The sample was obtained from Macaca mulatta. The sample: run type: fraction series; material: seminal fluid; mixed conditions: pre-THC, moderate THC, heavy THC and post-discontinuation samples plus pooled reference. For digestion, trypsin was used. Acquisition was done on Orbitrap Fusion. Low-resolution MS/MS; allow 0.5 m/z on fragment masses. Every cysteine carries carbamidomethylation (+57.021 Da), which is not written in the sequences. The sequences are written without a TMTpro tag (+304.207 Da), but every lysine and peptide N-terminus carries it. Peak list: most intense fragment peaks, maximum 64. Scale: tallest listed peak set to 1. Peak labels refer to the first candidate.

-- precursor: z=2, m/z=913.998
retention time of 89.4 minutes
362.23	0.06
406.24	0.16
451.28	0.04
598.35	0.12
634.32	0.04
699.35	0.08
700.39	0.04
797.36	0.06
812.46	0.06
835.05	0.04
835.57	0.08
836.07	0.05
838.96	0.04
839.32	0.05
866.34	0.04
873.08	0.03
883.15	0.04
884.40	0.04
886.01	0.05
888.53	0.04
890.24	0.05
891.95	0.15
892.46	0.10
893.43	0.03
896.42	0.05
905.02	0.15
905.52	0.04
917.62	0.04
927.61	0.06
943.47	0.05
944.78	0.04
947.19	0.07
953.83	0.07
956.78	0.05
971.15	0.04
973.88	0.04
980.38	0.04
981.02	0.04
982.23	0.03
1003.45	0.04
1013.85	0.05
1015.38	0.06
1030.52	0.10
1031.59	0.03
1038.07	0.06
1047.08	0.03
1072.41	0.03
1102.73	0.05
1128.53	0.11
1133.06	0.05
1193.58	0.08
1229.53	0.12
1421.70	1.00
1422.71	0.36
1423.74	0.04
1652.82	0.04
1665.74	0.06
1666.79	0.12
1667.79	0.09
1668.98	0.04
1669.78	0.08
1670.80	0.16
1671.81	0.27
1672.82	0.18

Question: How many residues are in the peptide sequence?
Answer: The peptide has 13 residues.

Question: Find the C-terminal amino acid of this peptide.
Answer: Arginine, symbol R.

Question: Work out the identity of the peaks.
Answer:
y5: 598.35
y6: 699.35
y7: 812.46
y8: 943.47
y9: 1030.52
y10: 1193.58
y12: 1421.70
b1: 406.24
b3: 634.32
b4: 797.36
b5: 884.40
b6: 1015.38
b7: 1128.53
b8: 1229.53
b12: 1652.82
b5-H2O: 866.34
precursor-H2O^2: 905.02
y6 iso1: 700.39
y9 iso1: 1031.59
y12 iso1: 1422.71

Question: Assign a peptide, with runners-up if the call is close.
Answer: TPMYSMITPNVLR, probability 99%

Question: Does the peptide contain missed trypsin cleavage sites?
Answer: Missed sites: 0.

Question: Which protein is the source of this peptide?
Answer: Complement C3 (C3, H9EXI6), residues 23 to 35 (other genes whose proteins hold it: 1).